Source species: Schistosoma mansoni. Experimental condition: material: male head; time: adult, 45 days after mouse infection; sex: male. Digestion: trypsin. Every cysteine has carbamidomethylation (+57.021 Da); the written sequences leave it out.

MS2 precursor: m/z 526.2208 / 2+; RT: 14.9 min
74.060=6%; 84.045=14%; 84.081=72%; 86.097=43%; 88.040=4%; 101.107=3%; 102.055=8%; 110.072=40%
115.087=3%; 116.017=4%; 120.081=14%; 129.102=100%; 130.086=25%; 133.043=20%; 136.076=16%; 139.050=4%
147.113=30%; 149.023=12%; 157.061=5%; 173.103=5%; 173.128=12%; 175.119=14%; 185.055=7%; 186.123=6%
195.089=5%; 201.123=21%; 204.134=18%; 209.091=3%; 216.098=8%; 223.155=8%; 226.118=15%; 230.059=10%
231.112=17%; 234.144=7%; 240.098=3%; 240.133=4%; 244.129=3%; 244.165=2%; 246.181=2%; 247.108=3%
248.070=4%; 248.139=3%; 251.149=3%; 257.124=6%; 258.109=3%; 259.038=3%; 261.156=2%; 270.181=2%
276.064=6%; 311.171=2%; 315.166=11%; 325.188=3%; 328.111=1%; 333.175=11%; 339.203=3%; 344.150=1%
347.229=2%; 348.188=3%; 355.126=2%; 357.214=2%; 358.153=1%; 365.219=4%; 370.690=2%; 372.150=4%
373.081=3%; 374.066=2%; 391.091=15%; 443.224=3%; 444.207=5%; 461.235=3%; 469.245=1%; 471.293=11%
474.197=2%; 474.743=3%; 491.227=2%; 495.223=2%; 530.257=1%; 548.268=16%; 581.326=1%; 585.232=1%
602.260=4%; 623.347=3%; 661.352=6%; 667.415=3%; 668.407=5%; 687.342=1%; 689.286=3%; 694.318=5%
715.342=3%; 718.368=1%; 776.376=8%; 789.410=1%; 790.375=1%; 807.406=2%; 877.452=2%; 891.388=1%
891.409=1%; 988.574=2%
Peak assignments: y1 +K at 147.113; y2 +G at 204.134; y3 +E at 333.175; y4 +Q at 461.235; y5 +S at 548.268; y6 +L at 661.352; y7 +D at 776.376; y8 +D at 891.409; b2 +CD at 276.064; b3 +D at 391.091; y1-H2O at 129.102; y1-NH3 at 130.086; y2-H2O at 186.123; y3-H2O at 315.166; y4-H2O at 443.224; y4-NH3 at 444.207; y5-H2O at 530.257; b3-H2O at 373.081; a1 at 133.043; a2 at 248.070; imm(E-H2O) at 84.045; imm(K-NH3) at 84.081; imm(L/I) at 86.097; imm(D) at 88.040; imm(K) at 101.107; imm(E) at 102.055
First choice: CDDLSQEGK - 99%
Elemental formula: C40H66N12O19S
Theoretical neutral mass: 1050.4288 Da
Explained intensity: 54%
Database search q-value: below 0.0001
Protein match: Calponin (A0A3Q0KL35)
Protein positions: 243-251
Observed mass: 1050.427 Da
Stretches of unproven order: none